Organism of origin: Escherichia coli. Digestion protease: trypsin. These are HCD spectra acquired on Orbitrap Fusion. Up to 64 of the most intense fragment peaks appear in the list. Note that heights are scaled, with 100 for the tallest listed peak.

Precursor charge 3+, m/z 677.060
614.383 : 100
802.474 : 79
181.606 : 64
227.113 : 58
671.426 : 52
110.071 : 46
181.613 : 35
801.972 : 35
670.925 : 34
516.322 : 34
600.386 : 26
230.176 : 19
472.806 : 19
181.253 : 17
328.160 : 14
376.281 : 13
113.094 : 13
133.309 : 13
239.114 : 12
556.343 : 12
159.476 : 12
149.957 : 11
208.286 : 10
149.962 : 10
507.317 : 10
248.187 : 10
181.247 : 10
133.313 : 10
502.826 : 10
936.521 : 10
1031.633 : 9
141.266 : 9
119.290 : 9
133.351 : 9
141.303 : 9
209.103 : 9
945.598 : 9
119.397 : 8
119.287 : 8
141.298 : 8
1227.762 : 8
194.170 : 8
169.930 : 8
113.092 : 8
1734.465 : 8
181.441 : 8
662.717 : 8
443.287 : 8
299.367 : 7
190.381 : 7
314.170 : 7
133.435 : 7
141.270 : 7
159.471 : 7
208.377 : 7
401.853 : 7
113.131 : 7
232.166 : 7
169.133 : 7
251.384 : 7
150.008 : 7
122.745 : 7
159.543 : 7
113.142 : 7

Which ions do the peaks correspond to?
immonium H at 110.071, y2 at 227.113, y3 at 328.160, b5^2 at 472.806, b6-18^2 at 507.317, b6^2 at 516.322, b8^2 at 614.383, b9^2 at 670.925, b9^2 13C at 671.426, b11^2 at 801.972, b6 at 1031.633, b8 at 1227.762

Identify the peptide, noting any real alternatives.
[TMT6plex]-K[TMT6plex]VSGNSPVIFDVTHA
How sure: 0.99

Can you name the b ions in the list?
b5, b6, b8, b9 and b11.